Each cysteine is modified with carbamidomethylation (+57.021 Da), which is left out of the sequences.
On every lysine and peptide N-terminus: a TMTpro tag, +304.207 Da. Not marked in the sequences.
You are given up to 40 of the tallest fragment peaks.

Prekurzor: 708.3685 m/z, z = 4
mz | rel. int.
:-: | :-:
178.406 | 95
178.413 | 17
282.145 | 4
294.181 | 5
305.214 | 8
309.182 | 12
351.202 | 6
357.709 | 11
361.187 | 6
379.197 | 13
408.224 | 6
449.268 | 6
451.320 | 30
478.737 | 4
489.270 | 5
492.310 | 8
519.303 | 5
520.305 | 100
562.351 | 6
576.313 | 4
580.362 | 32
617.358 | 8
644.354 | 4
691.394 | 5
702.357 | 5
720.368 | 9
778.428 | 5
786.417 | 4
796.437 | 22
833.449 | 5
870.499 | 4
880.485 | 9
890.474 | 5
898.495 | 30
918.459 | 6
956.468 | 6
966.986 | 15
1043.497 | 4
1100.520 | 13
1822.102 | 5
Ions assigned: b3 at 520.31, y2 at 580.36, y1 at 451.32, b7 at 898.50, y4 at 796.44, y17^2 at 966.99, y7 at 1100.52, int PPPS at 379.20, b7-H2O at 880.49, intact tag at 305.21, b4 at 617.36, a3 at 492.31, int PPVG at 351.20, int PPVGG at 408.22, y5 at 956.47, b2 at 449.27, y16^2 at 918.46, y2-H2O at 562.35, int PPV at 294.18, y3-H2O at 691.39, y4-H2O at 778.43, int PPS at 282.15, y5^2 at 478.74, a7 at 870.50, y6 at 1043.50
Putative peptide: SGAPPPSPPVGGPAGSLGSCSEEK
Posterior probability: 90%
Runners-up: none
Intensity explained: 65%; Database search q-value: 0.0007; Precursor neutral mass: 2829.445 Da; Order not shown by the fragments: S1-G2, P5-S7, P9-L17, S21-E22

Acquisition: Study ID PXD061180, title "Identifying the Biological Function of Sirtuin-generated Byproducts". Sample from Homo sapiens. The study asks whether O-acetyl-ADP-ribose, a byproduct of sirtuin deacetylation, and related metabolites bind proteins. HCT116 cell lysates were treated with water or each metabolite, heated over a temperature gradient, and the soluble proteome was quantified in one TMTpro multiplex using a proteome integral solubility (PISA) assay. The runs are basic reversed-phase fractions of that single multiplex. Experimental condition: strain: HCT116; material: cell lysate; extract: soluble fraction after 48-58 °C heat gradient; multiplexed treatments: water control, O-acetyl-ADP-ribose, ADP-ribose, nicotinamide, NAD, AMP (1 mM each). For digestion, trypsin was used. Spectra from Orbitrap Fusion Lumos, fragmentation method HCD.